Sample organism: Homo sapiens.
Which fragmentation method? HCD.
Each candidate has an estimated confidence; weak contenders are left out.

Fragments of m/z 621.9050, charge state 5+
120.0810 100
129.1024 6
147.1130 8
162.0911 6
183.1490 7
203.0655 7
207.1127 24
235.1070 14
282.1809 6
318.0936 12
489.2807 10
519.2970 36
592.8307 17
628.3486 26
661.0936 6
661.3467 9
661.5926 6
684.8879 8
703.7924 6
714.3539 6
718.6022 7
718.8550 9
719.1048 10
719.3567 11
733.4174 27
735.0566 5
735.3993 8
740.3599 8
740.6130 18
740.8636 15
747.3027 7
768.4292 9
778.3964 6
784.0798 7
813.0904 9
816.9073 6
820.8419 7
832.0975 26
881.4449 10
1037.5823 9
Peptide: FSDDFGSFMRPHSEPLAFPARPGGAGNIK
Chance of being right: 90%
Competing matches: -
Mods: none | Theoretical neutral mass: 3104.4927 Da | Precursor error: -1.3 ppm | Matched intensity: 68% | Bond coverage: 11 of 28 | From protein: Heat shock protein beta-7 (HSPB7, Q9UBY9) | Organism: Homo sapiens | Observed mass: 3104.489 Da
Ions assigned: 120.08 is immonium F, 129.10 is y1-H2O, 147.11 is y1, 203.07 is int SD, 207.11 is a2, 235.11 is b2, 282.18 is int PLA, 318.09 is int SDD, 489.28 is y15(3+), 519.30 is y11(2+), 592.83 is y12(2+), 628.35 is y13(2+), 684.89 is y14(2+), 733.42 is y15(2+), 735.06 is y21(3+), 784.08 is y22(3+), 813.09 is y23(3+), 820.84 is b14(2+), 832.10 is y24(3+), 1037.58 is y11